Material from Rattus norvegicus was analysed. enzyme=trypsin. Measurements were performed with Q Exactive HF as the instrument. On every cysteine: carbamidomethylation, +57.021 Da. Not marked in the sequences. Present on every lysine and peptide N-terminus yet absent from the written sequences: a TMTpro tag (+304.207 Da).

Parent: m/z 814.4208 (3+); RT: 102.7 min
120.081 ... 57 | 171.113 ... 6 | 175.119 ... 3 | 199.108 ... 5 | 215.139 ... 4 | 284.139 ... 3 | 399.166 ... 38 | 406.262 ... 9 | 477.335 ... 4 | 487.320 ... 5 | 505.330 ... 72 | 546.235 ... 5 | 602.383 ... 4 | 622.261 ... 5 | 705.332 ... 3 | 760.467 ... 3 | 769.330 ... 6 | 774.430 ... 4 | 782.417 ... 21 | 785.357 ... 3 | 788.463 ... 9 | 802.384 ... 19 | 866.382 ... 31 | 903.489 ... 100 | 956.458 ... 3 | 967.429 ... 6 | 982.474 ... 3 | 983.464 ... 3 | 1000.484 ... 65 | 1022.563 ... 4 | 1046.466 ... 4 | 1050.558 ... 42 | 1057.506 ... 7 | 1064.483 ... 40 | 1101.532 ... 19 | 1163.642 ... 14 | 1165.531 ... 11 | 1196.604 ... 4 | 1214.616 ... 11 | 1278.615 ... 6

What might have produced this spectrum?
TVPWDFLLTPTPFGNM[Oxidation]ER (very strong, 99%)

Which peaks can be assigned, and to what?
F immonium at 120.081 | internal TP-CO at 171.113 | y1 at 175.119 | internal TP at 199.108 | internal LT at 215.139 | internal PW at 284.139 | internal PWD at 399.166 | b1 at 406.262 | a2 at 477.335 | b2-H2O at 487.320 | b2 at 505.330 | internal PWDF at 546.235 | b3 at 602.383 | y5 at 622.261 | y6-CH4SO at 705.332 | a4 at 760.467 | y6 at 769.330 | b4 at 788.463 | y7-CH4SO at 802.384 | y7 at 866.382 | b5 at 903.489 | y8 at 967.429 | y9-CH4SO at 1000.484 | a6 at 1022.563 | y9-H2O at 1046.466 | b6 at 1050.558 | y9 at 1064.483 | y10-CH4SO at 1101.532 | b7 at 1163.642 | y10 at 1165.531 | y11-CH4SO at 1214.616 | y11 at 1278.615